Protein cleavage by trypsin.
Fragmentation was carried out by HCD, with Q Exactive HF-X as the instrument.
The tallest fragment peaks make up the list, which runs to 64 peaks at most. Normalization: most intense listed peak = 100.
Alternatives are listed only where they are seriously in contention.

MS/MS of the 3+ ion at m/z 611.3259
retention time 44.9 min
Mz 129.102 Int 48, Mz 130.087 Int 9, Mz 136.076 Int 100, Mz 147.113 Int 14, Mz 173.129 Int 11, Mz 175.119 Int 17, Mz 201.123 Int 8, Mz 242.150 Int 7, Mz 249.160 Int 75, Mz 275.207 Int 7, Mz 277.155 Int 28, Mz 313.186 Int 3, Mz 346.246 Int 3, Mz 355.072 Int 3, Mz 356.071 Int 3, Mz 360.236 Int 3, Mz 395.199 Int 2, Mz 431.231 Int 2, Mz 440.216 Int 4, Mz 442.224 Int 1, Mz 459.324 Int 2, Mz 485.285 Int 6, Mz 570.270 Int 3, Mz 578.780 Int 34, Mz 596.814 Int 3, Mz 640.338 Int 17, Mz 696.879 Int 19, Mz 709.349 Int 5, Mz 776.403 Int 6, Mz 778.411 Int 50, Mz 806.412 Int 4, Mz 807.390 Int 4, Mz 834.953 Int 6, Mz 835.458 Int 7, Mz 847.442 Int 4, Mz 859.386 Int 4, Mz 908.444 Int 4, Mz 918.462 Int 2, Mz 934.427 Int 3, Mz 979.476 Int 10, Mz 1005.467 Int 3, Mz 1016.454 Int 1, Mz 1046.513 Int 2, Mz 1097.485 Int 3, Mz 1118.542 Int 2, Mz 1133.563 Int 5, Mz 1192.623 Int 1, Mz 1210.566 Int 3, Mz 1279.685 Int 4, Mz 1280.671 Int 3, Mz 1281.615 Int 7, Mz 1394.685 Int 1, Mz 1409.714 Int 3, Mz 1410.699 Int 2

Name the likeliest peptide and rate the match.
* YLYLSTMERSELAKK	high, 99%

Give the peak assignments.
| m/z | ion |
|---|---|
| 136.076 | immonium Y |
| 249.160 | a2 |
| 778.411 | y13²⁺ |
| 129.102 | y1-H2O |
| 277.155 | b2 |
| 696.879 | y12²⁺ |
| 640.338 | b5 |
| 147.113 | y1 |
| 173.129 | internal-LS-CO |
| 130.087 | y1-NH3 |
| 201.123 | internal-LS |
| 275.207 | y2 |
| 835.458 | y14²⁺ isotope |
| 834.953 | y14²⁺ |
| 440.216 | b3 |
| 1279.685 | y11 |
| 596.814 | y10²⁺ |
| 346.246 | y3 |
| 459.324 | y4 |
| 1192.623 | y10 |

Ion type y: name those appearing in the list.
y1, y2, y3, y4, y10, y11, y12, y13 and y14.

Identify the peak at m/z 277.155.
For m/z 277.155, the assignment is b2: the first 2 residues (YL), charge 1+.